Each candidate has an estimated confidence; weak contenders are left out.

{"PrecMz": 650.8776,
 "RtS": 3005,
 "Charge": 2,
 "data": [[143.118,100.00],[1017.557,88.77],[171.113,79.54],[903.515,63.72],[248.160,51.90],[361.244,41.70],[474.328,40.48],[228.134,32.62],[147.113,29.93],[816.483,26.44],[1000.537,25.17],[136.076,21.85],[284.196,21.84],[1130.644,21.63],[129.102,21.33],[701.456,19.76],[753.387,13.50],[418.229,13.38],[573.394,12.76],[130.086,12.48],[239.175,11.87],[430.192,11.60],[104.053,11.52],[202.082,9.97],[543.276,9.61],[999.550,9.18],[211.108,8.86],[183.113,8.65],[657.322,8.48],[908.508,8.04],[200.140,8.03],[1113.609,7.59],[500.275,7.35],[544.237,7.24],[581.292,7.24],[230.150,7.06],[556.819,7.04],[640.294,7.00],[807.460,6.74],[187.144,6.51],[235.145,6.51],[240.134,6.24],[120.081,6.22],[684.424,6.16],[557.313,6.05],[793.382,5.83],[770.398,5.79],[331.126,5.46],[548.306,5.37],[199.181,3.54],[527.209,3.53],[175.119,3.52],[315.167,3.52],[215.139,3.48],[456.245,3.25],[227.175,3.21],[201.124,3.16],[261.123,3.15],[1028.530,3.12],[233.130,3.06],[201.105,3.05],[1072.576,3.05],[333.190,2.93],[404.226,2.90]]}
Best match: GLLNSDQVLITK (99%)
Modifications: none; Calculated monoisotopic mass: 1299.7398 Da; Precursor error: +0.6 ppm; Matched intensity: 79%; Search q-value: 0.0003; Measured neutral mass: 1299.741 Da
Ions assigned:
129.102: y1-H2O
130.086: y1-NH3
143.118: a2
147.113: y1
171.113: b2
187.144: internal-IT-CO
199.181: internal-LL-CO
200.140: internal-LN-CO
202.082: internal-NS
215.139: internal-IT
227.175: internal-LL
228.134: internal-LN
230.150: y2-H2O
248.160: y2
284.196: b3
315.167: internal-LNS
331.126: internal-SDQ
361.244: y3
430.192: internal-LNSD
456.245: internal-DQVL
474.328: y4
500.275: y9-H2O++
556.819: y10-H2O++
557.313: y10-NH3++
573.394: y5
684.424: y6-NH3
701.456: y6
816.483: y7
903.515: y8
999.550: y9-H2O
1000.537: y9-NH3
1017.557: y9
1113.609: y10-NH3
1130.644: y10

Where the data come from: Digest: trypsin. Tandem mass spectra were obtained on Q Exactive HF.